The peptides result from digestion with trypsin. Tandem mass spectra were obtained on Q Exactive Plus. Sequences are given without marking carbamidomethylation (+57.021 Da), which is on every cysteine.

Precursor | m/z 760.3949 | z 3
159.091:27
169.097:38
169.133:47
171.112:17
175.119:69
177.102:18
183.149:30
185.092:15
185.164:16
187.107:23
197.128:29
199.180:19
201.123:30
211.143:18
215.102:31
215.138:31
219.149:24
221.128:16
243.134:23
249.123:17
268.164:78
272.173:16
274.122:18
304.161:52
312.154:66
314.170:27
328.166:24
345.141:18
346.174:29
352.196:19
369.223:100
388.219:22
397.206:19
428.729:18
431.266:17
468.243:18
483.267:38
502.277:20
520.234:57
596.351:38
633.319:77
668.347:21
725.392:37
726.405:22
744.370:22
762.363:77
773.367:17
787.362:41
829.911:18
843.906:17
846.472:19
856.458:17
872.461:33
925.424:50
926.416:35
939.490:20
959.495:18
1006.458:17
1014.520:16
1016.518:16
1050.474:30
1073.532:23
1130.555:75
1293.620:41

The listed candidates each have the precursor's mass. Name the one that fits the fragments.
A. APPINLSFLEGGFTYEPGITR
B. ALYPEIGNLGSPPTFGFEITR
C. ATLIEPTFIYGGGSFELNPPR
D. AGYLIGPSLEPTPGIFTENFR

It is C, ATLIEPTFIYGGGSFELNPPR. Number of matched b and y ions: 2 for A, 1 for B, 13 for C and 1 for D.

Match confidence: 0.99
Labelled peaks:
175.12	y1
272.17	y2
369.22	y3
483.27	y4
596.35	y5
725.39	y6
872.46	y7
959.50	y8
1016.52	y9
1073.53	y10
1130.56	y11
1293.62	y12
726.41	b7
352.20	y3-NH3
268.16	b3-H2O
328.17	int(PTF-H2O)
346.17	int(PTF)